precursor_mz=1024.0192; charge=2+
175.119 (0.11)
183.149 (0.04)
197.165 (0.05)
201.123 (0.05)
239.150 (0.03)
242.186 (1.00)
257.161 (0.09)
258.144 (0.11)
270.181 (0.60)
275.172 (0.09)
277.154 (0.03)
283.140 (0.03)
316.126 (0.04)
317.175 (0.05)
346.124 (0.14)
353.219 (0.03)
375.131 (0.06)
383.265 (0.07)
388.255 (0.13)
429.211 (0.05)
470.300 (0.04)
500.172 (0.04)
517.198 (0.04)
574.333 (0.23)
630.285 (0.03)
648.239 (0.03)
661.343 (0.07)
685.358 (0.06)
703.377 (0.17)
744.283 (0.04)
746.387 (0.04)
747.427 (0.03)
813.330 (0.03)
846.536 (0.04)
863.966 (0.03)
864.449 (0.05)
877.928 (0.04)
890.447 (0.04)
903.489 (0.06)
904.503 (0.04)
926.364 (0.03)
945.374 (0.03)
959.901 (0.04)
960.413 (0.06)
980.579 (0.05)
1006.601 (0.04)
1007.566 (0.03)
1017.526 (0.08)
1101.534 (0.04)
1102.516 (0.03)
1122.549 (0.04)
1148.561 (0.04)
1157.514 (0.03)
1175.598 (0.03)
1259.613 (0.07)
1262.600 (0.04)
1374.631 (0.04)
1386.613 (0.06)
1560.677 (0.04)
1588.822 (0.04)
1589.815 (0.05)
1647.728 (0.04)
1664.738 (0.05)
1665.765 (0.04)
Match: (cam)-IVISSNNNMNSIEWLQK
How sure: 0.75
Observed mass: 2046.024 Da
Peak labels:
175.119 (0.11) ?
183.149 (0.04) ?
197.165 (0.05) ?
201.123 (0.05) IS internal
239.150 (0.03) ?
242.186 (1.00) a2
257.161 (0.09) y2-18
258.144 (0.11) y2-17
270.181 (0.60) b2
275.172 (0.09) y2
277.154 (0.03) ?
283.140 (0.03) ?
316.126 (0.04) EW internal
317.175 (0.05) ?
346.124 (0.14) ?
353.219 (0.03) ?
375.131 (0.06) ?
383.265 (0.07) b3
388.255 (0.13) y3
429.211 (0.05) IEW internal
470.300 (0.04) b4
500.172 (0.04) ?
517.198 (0.04) ?
574.333 (0.23) y4
630.285 (0.03) ?
648.239 (0.03) ?
661.343 (0.07) ?
685.358 (0.06) y5-18
703.377 (0.17) y5
744.283 (0.04) ?
746.387 (0.04) ?
747.427 (0.03) ?
813.330 (0.03) ?
846.536 (0.04) ?
863.966 (0.03) ?
864.449 (0.05) ?
877.928 (0.04) ?
890.447 (0.04) ?
903.489 (0.06) y7
904.503 (0.04) ?
926.364 (0.03) ?
945.374 (0.03) ?
959.901 (0.04) ?
960.413 (0.06) ?
980.579 (0.05) ?
1006.601 (0.04) ?
1007.566 (0.03) ?
1017.526 (0.08) y8
1101.534 (0.04) ?
1102.516 (0.03) ?
1122.549 (0.04) ?
1148.561 (0.04) y9
1157.514 (0.03) ?
1175.598 (0.03) ?
1259.613 (0.07) ?
1262.600 (0.04) y10
1374.631 (0.04) ?
1386.613 (0.06) ?
1560.677 (0.04) ?
1588.822 (0.04) ?
1589.815 (0.05) ?
1647.728 (0.04) y14-17
1664.738 (0.05) y14
1665.765 (0.04) ?

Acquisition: The sample: organism: Cuerna striata; material: spermatostyles (pooled from several males); extract: SDS-PAGE gel slice, in-gel tryptic digest; fraction: gel slice 4. The digestion used trypsin. Acquisition was done on Orbitrap Fusion Lumos.